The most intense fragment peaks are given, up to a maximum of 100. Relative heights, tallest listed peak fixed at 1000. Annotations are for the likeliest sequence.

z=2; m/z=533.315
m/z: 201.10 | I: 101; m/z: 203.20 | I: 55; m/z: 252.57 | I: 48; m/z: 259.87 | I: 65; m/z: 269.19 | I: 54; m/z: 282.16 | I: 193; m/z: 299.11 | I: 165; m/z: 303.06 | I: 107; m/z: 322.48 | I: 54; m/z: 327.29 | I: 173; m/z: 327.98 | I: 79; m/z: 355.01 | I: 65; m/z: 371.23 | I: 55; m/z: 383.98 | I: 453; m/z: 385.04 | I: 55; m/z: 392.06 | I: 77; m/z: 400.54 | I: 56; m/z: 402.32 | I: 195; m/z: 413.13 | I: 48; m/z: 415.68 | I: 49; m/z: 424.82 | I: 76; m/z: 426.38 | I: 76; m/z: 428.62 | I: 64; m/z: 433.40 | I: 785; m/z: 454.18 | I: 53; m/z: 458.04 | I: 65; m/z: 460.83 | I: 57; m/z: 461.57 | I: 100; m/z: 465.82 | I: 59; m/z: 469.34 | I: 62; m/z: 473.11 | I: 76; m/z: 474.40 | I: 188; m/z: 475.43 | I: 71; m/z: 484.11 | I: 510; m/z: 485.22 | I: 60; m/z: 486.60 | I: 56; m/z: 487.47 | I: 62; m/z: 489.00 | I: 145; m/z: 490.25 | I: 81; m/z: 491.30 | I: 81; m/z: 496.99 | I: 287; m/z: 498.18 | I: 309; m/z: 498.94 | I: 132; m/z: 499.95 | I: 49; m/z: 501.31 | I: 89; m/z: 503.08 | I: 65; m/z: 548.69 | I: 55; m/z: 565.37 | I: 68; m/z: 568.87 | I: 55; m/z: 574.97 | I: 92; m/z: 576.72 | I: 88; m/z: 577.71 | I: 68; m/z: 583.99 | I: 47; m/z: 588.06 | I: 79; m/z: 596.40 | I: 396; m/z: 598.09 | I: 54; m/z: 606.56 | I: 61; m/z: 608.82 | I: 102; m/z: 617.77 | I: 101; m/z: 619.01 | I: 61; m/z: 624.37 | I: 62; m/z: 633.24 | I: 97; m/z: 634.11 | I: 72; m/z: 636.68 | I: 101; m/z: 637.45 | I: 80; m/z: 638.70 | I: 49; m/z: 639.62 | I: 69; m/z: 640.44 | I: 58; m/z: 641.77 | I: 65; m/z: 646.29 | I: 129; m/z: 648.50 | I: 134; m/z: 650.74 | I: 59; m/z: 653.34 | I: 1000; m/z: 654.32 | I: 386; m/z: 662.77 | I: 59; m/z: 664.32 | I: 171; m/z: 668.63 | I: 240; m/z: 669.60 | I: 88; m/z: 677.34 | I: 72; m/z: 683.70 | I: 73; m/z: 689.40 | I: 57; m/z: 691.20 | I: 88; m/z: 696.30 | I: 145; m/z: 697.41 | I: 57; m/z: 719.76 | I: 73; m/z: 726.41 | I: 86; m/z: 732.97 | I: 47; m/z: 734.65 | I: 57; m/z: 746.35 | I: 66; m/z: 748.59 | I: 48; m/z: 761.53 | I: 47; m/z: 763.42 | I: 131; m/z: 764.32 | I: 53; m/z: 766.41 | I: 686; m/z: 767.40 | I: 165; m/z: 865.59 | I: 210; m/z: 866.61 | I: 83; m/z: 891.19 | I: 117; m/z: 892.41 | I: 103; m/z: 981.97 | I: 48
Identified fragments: 201.10 = b2, 282.16 = b3-H2O, 303.06 = y2, 327.29 = y5 2+, 383.98 = y6 2+, 402.32 = y3, 413.13 = b4, 433.40 = y7 2+, 484.11 = y8 2+, 596.40 = y4, 646.29 = b6-H2O, 653.34 = y5, 654.32 = y5 iso1, 664.32 = b6, 763.42 = b7, 764.32 = b7 iso1, 766.41 = y6, 767.40 = y6 iso1, 865.59 = y7, 866.61 = y7 iso1
Peptide: VTVLGH[+57.0215]VQR
Estimated confidence: 0.90
Elemental formula: C46H80N16O13
Monoisotopic mass: 1064.6091 Da
Intensity explained: 48%
Measured neutral mass: 1064.615 Da

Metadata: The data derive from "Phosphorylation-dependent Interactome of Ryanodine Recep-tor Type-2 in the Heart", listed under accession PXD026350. Derived from Mus musculus. Sample details: material: heart ventricle lysate. The peptides come from proteins digested with trypsin. Which instrument and fragmentation? LTQ Orbitrap Discovery and CID. Fragment tolerance: 0.5 m/z.